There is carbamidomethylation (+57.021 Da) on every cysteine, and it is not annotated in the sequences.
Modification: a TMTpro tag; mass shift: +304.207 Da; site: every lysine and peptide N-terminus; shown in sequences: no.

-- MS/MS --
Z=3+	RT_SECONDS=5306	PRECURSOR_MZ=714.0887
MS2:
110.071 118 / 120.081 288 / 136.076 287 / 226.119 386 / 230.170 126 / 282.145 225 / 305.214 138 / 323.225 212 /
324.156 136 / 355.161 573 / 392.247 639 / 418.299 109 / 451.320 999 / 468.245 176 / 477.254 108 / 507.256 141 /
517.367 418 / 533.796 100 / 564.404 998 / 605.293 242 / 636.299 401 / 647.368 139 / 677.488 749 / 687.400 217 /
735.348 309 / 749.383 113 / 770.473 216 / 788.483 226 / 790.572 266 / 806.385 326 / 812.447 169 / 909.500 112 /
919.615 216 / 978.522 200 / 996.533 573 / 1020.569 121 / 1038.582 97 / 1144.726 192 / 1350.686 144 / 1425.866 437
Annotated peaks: y1 +K at 451.320, y2 +I at 564.404, y3 +L at 677.488, y4 +I at 790.572, y5 +E at 919.615, y7 +PQ at 1144.726, y10 +PPS at 1425.866, b1 +S at 392.247, b5 at 812.447, b6 +P at 909.500, b7 +S at 996.533, b10 +PQE at 1350.686, b7-H2O at 978.522, internal-PQ at 226.119, internal-PPS at 282.145, internal-PPE at 324.156, internal-PQE at 355.161, internal-PQEI at 468.245, internal-PPSPQ at 507.256, internal-PPEPPS at 605.293, internal-PPSPQE at 636.299, whole tag at 305.214
Best hit: SPPEPPSPQEILIK, 99%
Mods: only the fixed ones; Formula: C86[13C]14H164N18[15N]4O28; Explained intensity: 70%; Protein match: Family with sequence similarity 171, member A2 (Fam171a2, D3ZT47); Protein positions: 31-44; Protein's organism: Rattus norvegicus

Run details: The origin of the sample is Rattus norvegicus. Recorded for this sample: material: hippocampus; time: young adult (8 weeks old at start); tmt mix: ethanol gavage and water gavage rats; fraction: 1. Enzyme: trypsin. Mass spectrometer used: Q Exactive HF.